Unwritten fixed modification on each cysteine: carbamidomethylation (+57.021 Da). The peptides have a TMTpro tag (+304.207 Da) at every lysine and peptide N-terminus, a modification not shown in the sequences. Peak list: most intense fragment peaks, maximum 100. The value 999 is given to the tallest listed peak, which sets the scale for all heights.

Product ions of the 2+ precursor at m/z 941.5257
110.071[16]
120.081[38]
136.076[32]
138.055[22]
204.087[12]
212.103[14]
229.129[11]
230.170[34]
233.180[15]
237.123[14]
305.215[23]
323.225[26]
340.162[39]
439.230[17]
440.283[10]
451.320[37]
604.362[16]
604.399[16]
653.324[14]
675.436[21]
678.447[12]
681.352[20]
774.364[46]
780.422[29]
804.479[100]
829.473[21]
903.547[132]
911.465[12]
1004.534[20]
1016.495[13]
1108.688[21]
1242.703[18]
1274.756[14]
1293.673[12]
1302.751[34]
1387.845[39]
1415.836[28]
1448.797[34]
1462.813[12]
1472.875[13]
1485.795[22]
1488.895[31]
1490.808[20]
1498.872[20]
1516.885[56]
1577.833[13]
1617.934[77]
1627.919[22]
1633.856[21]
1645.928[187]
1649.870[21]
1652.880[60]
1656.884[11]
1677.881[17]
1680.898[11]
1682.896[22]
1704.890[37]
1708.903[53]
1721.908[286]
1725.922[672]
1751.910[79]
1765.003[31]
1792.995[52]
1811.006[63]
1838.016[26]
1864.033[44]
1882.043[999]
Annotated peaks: no ion series assigned
Call: no peptide assigned
Measured neutral mass: 1881.037 Da

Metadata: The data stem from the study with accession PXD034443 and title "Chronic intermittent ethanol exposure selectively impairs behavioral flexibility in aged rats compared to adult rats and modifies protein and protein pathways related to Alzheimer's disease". Sample source (organism): Rattus norvegicus. Experimental condition: material: hippocampus; time: young adult (8 weeks old at start); tmt mix: ethanol gavage and water gavage rats; fraction: 23. Digested with trypsin. The instrument in this experiment was Q Exactive HF.